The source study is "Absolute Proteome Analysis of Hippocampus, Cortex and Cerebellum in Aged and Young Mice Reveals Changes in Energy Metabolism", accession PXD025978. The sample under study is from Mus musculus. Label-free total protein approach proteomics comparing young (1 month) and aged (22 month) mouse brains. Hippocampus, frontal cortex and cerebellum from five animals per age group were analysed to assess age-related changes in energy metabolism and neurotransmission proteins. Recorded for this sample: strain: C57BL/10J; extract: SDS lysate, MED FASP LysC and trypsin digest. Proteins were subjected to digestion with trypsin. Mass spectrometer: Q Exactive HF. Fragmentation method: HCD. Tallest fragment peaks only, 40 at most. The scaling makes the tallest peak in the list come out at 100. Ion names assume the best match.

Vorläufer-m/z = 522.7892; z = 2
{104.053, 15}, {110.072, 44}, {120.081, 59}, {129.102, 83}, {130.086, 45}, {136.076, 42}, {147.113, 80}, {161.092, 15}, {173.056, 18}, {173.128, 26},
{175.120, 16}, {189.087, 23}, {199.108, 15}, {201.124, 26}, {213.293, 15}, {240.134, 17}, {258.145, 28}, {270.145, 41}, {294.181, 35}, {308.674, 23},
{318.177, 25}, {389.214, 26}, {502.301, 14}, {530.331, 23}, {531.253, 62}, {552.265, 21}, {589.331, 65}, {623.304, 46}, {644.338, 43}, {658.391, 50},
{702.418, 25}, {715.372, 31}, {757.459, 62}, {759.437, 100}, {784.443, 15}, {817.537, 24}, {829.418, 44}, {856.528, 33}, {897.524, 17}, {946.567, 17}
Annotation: [(759.437, "y8"), (129.102, "y1-H2O"), (147.113, "y1"), (589.331, "y6"), (130.086, "y1-NH3"), (258.145, "a3"), (389.214, "y4"), (702.418, "y7"), (318.177, "y3"), (173.056, "b2"), (502.301, "y5")]
Peptide matches:
1. N[Deamidated]GLGLSLAGNK [0.98]
Chemical formula: C44H77N13O16; Precursor mass error: +2.6 ppm; Intensity explained: 36%; Bonds covered: 8 of 10; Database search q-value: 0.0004; Protein match: InaD-like protein (Patj, Q63ZW7); Protein's organism: Mus musculus; Precursor neutral mass: 1043.564 Da